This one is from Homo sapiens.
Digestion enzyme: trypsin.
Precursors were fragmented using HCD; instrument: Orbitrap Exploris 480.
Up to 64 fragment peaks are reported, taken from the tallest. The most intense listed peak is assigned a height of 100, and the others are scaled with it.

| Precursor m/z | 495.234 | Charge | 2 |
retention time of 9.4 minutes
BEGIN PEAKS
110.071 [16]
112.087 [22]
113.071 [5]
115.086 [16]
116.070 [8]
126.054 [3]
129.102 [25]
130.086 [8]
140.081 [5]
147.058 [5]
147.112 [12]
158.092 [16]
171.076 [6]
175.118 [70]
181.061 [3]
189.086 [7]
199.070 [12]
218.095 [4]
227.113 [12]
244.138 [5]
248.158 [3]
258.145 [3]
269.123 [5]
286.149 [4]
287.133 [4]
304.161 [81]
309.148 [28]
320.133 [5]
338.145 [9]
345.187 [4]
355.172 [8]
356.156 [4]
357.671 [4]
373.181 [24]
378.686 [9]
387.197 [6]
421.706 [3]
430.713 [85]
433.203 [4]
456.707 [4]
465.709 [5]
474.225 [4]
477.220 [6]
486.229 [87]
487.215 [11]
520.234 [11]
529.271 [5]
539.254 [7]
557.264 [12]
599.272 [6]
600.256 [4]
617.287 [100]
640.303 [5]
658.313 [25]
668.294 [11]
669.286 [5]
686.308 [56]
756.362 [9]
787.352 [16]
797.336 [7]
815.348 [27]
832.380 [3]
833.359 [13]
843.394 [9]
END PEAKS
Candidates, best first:
#1 ESRPSEER: fairly confident
Calculated mass: 988.4574 Da | Bond coverage: 7 of 7 | Precursor neutral mass: 988.453 Da
Labelled peaks: immonium R-NH3 at 112.087; y1-NH3 at 158.092; y1 at 175.118; a2 at 189.086; b2-H2O at 199.070; SR internal at 244.138; y2-H2O at 286.149; y2-NH3 at 287.133; y2 at 304.161; y5²⁺ at 309.148; a3 at 345.187; b3-H2O at 355.172; b3-NH3 at 356.156; b3 at 373.181; y6-NH3²⁺ at 378.686; y6²⁺ at 387.197; y7-H2O²⁺ at 421.706; y7²⁺ at 430.713; y3 at 433.203; p-H2O²⁺ at 486.229; y4 at 520.234; a5 at 529.271; b5-H2O at 539.254; b5 at 557.264; y5-H2O at 599.272; y5-NH3 at 600.256; y5 at 617.287; a6 at 658.313; b6-H2O at 668.294; b6-NH3 at 669.286; b6 at 686.308; y6-NH3 at 756.362; a7 at 787.352; b7-H2O at 797.336; b7 at 815.348; y7-NH3 at 843.394